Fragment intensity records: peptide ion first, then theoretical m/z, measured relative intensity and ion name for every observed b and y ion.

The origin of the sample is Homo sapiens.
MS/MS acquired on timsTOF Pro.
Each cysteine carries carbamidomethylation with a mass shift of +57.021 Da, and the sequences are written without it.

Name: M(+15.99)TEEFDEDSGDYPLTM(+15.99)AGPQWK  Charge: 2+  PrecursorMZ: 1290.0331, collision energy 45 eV
333.1921 ... 322 = y2
378.1329 ... 398 = b3
461.2507 ... 305 = y3
507.1755 ... 593 = b4
558.3035 ... 195 = y4
615.3250 ... 584 = y5
654.2440 ... 999 = b5
686.3621 ... 830 = y6
769.2709 ... 440 = b6
833.3975 ... 356 = y7
898.3135 ... 533 = b7
934.4451 ... 491 = y8
1013.3405 ... 423 = b8
1047.5292 ... 186 = y9
1100.3724 ... 279 = b9
1144.5819 ... 889 = y10
1157.3939 ... 93 = b10
1272.4209 ... 406 = b11
1307.6453 ... 110 = y11
1435.4843 ... 347 = b12
1479.6937 ... 93 = y13
1566.7257 ... 432 = y14

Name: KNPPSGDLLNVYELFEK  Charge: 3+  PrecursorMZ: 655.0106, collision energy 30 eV
340.1979 ... 280 = b3
461.7533 ... 809 = b9²⁺
464.2448 ... 759 = y7²⁺
518.7747 ... 749 = b10²⁺
536.3079 ... 629 = y4
568.3090 ... 390 = b11²⁺
581.3042 ... 539 = b6
665.3505 ... 919 = y5
696.3311 ... 509 = b7
809.4152 ... 999 = b8
812.4169 ... 450 = y14²⁺
828.4138 ... 689 = y6
922.4993 ... 500 = b9
927.4822 ... 100 = y7
1036.5422 ... 120 = b10
1041.5251 ... 539 = y8
1135.6106 ... 480 = b11

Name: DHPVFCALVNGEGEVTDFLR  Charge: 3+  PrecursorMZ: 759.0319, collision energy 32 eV
350.1459 ... 421 = b3
378.6603 ... 999 = b6²⁺
435.2714 ... 360 = y3
449.2143 ... 330 = b4
470.7209 ... 826 = b8²⁺
520.2551 ... 413 = b9²⁺
550.2984 ... 541 = y4
561.7749 ... 75 = y10²⁺
596.2827 ... 218 = b5
605.7873 ... 488 = b11²⁺
618.7964 ... 398 = y11²⁺
651.3461 ... 601 = y5
698.8193 ... 210 = b13²⁺
750.4145 ... 556 = y6
756.3134 ... 436 = b6
760.3912 ... 503 = y14²⁺
827.3505 ... 278 = b7
879.4570 ... 83 = y7
936.4785 ... 518 = y8
940.4346 ... 586 = b8
1039.5029 ... 398 = b9
1065.5211 ... 83 = y9
1122.5426 ... 398 = y10
1153.5459 ... 376 = b10
1210.5674 ... 210 = b11
1236.5854 ... 173 = y11
1525.6740 ... 195 = b14

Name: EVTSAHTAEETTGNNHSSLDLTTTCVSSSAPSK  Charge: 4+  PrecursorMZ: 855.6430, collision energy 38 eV
331.1976 ... 364 = y3
402.2347 ... 465 = y4
461.7186 ... 534 = y9²⁺
489.2667 ... 457 = y5
512.2424 ... 434 = y10²⁺
576.2988 ... 434 = y6
578.7595 ... 604 = b11²⁺
625.2940 ... 380 = b6
663.3308 ... 991 = y7
727.3456 ... 403 = y14²⁺
762.3992 ... 387 = y8
922.4299 ... 999 = y9
926.4214 ... 310 = b9
927.3984 ... 333 = b18²⁺
939.4491 ... 457 = y18²⁺
983.9405 ... 333 = b19²⁺
1023.4775 ... 325 = y10
1041.4540 ... 426 = b20²⁺
1055.4640 ... 232 = b10
1097.9960 ... 767 = b21²⁺
1124.5253 ... 457 = y11
1148.5198 ... 410 = b22²⁺
1156.5117 ... 155 = b11
1249.5675 ... 589 = b24²⁺
1329.5829 ... 356 = b25²⁺

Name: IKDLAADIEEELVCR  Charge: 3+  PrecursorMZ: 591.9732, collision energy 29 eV
335.1496 ... 458 = y2
357.2133 ... 473 = b3
403.1973 ... 451 = y6²⁺
434.2180 ... 668 = y3
541.3344 ... 83 = b5
547.3021 ... 353 = y4
612.3715 ... 330 = b6
617.2926 ... 428 = y10²⁺
676.3447 ... 270 = y5
727.3985 ... 481 = b7
800.4004 ... 623 = b14²⁺
805.3873 ... 999 = y6
840.4825 ... 83 = b8
969.5251 ... 353 = b9
1098.5677 ... 165 = b10

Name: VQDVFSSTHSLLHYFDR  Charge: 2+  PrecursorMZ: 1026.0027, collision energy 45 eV
228.1343 ... 484 = b2
343.1612 ... 999 = b3
437.2143 ... 254 = y3
442.2296 ... 384 = b4
589.2980 ... 184 = b5
600.2776 ... 461 = y4
676.3301 ... 330 = b6
737.3365 ... 561 = y5
763.3621 ... 277 = b7
850.4206 ... 300 = y6
864.4098 ... 507 = b8
963.5047 ... 230 = y7
1001.4687 ... 415 = b9
1050.5367 ... 184 = y8
1088.5007 ... 77 = b10
1187.5956 ... 361 = y9
1201.5848 ... 169 = b11
1288.6433 ... 277 = y10
1314.6688 ... 85 = b12
1375.6753 ... 77 = y11
1462.7074 ... 369 = y12